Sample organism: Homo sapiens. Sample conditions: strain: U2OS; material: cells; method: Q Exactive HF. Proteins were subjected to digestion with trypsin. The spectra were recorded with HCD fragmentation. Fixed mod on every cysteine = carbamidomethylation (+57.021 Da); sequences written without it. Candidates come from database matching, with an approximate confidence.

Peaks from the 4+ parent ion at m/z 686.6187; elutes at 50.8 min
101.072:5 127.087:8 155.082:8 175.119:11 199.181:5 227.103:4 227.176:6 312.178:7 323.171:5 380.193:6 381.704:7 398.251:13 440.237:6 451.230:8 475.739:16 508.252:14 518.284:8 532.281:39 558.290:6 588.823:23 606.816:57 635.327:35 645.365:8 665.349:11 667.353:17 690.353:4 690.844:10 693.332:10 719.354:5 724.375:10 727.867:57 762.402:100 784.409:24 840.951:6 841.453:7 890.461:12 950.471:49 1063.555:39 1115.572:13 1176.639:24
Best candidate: GALRPGN[Deamidated]GPEILLGQGPPQQPPQQHR - very high, 99%
Formula: C119H191N39O36 | Theoretical neutral mass: 2742.4314 Da | Error: +5.2 ppm | Bonds covered: 16 of 25 | Protein: BMP-2-inducible protein kinase (BMP2K, Q9NSY1)
Peak annotations:
* 762.402 = y6+
* 606.816 = y10++
* 727.867 = y13++
* 950.471 = b10+
* 1063.555 = b11+
* 532.281 = b11++
* 635.327 = y11++
* 784.409 = y14++
* 1176.639 = b12+
* 588.823 = b12++
* 667.353 = b7+
* 475.739 = b10++
* 398.251 = b4+
* 1115.572 = y9+
* 890.461 = y7+
* 665.349 = y5+
* 175.119 = y1+
* 690.844 = y12-NH3++
* 724.375 = b8+
* 645.365 = b13++
* 155.082 = int(PG)
* 127.087 = int(PG-CO)
* 451.230 = int(PPQQ)
* 312.178 = y2+
* 381.704 = y6++
* 841.453 = y15++ 13C
* 227.176 = int(IL)
* 380.193 = int(QGPP)
* 558.290 = y9++
* 840.951 = y15++
* 440.237 = y3+
* 101.072 = a2+
* 199.181 = int(IL-CO)
* 719.354 = y13-NH3++
* 323.171 = int(PPQ)
* 227.103 = int(PE)